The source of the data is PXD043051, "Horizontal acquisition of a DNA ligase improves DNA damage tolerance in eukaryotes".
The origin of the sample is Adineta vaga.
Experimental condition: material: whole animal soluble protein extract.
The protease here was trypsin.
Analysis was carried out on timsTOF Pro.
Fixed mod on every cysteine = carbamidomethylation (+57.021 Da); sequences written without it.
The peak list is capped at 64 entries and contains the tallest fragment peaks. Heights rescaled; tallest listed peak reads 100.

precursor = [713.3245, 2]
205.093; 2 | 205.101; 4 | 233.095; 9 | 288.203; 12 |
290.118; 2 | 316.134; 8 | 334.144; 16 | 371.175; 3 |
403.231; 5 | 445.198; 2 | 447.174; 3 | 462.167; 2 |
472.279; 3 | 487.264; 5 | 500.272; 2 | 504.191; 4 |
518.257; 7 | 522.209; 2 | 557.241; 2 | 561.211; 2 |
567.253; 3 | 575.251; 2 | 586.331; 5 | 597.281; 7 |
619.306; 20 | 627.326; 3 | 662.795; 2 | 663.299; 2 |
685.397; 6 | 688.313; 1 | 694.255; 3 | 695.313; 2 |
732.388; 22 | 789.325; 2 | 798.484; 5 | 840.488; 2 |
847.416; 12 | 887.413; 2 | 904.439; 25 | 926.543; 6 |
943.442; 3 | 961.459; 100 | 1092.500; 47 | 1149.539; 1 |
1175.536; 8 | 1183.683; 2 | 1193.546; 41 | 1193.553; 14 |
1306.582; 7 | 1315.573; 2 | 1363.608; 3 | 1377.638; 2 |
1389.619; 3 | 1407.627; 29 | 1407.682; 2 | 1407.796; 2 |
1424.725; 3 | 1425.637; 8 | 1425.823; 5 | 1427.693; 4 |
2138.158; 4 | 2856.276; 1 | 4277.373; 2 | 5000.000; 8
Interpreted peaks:
* 288.203 = y(2) +LR
* 403.231 = y(3) +D
* 518.257 = y(4) +D
* 847.416 = y(7) +ELS
* 904.439 = y(8) +G
* 961.459 = y(9) +G
* 1092.500 = y(10) +M
* 1193.546 = y(11) +T
* 597.281 = y(11)++
* 662.795 = y(12)++ +M
* 233.095 = b(2) +TM
* 334.144 = b(3) +T
* 522.209 = b(5) +MG
* 887.413 = y(8)-NH3
* 943.442 = y(9)-H2O
* 1175.536 = y(11)-H2O
* 1306.582 = y(12)-H2O
* 316.134 = b(3)-H2O
* 447.174 = b(4)-H2O
* 504.191 = b(5)-H2O
* 561.211 = b(6)-H2O
* 205.101 = a(2)
* 1425.637 = precursor
* 290.118 = int TMG
* 663.299 = y(12)++ isotope
Best candidate: TMTMGGELSDDLR, probability 99%
Elemental formula: C56H96N16O23S2
Theoretical neutral mass: 1424.6276 Da
Precursor mass error: +4.8 ppm
Intensity explained: 64%